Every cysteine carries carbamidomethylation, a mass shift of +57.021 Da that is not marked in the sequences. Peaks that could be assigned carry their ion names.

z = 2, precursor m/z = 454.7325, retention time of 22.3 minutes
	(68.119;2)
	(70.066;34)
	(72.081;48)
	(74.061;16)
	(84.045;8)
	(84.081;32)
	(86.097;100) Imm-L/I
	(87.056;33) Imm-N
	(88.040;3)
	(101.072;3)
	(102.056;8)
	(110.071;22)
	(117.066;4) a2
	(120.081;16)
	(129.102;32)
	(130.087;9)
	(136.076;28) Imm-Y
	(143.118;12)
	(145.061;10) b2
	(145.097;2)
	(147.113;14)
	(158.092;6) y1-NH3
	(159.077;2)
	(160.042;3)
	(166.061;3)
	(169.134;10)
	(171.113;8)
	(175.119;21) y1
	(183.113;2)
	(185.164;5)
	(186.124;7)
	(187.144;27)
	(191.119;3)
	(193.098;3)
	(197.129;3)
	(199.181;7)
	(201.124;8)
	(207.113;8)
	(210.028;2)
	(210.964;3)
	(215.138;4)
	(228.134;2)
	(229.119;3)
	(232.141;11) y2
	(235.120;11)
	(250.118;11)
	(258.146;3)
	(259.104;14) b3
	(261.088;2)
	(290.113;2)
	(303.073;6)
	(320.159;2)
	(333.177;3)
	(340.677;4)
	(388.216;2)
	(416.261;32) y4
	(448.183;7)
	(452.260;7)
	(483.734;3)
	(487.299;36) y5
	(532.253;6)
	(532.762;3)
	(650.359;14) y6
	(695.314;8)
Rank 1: SGNYALAGR, almost certain, 99%
Modified residues: none | Chemical formula: C38H61N13O13 | Theoretical neutral mass: 907.4512 Da | Error: -0.8 ppm | Share of listed intensity explained: 40% | Bond coverage: 6 of 8 | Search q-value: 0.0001 | Precursor neutral mass: 907.450 Da | Order not shown by the fragments: S1-G2, L6-A7

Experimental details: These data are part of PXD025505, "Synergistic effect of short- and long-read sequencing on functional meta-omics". The study compares short-read, long-read and hybrid metagenomic assemblies for gene and protein prediction. For one human fecal sample from a healthy volunteer, metatranscriptomic and metaproteomic data were used to check the metagenome-based protein predictions. The single metaproteomic run is searched against the predicted protein databases. Recorded for this sample: organism: human gut metagenome; material: feces; clinical group: healthy; extract: protein fraction from sequential DNA/RNA/protein extraction, in-gel tryptic digest. Proteins were proteolysed with trypsin. Instrument of acquisition: Q Exactive HF.